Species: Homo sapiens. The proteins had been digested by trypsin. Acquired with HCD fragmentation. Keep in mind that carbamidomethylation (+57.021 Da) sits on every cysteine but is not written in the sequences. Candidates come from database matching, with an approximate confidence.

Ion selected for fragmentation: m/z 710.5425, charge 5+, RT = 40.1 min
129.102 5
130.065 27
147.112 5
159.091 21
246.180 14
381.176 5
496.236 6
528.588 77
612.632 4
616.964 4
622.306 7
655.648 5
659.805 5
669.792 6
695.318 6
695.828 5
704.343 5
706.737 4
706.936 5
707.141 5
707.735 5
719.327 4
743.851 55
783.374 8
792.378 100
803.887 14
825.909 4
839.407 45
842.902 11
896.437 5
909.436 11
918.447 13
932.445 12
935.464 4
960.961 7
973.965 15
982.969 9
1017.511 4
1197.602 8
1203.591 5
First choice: FLSHHLAEYVHGSQAWTPPADGEGAGKEEAEVK isolated at M+1 (fairly high)
Elemental formula: C158H231N43O51; Monoisotopic mass: 3546.6804 Da; Explained intensity: 82%; Bond coverage: 14 of 32; Source protein: Tripartite motif-containing protein 44 (TRIM44, Q96DX7); Taxon: Homo sapiens; Precursor neutral mass: 3547.676 Da (M+1 peak); Order taken from the database: F1-H5, L6-E8, Y9-V10, H11-Q14, D21-E23, G24-K27, E28-E31
What each peak is: 147.112 [y1], 246.180 [y2], 704.343 [y6], 1017.511 [y10], 659.805 [y13^2], 695.318 [y14^2], 743.851 [y15^2], 496.236 [y15^3], 792.378 [y16^2], 528.588 [y16^3], 842.902 [y17^2], 622.306 [b5], 935.464 [b8], 1197.602 [b10], 803.887 [b14^2], 839.407 [b15^2], 932.445 [b16^2], 982.969 [b17^2], 655.648 [b17^3], 129.102 [y1-H2O], 783.374 [y16-H2O^2], 973.965 [b17-H2O^2], 706.737 [prec-H2O^5], 706.936 [prec-NH3^5], 381.176 [int PPAD], 159.091 [immonium W], 707.141 [prec-NH3^5 M+1]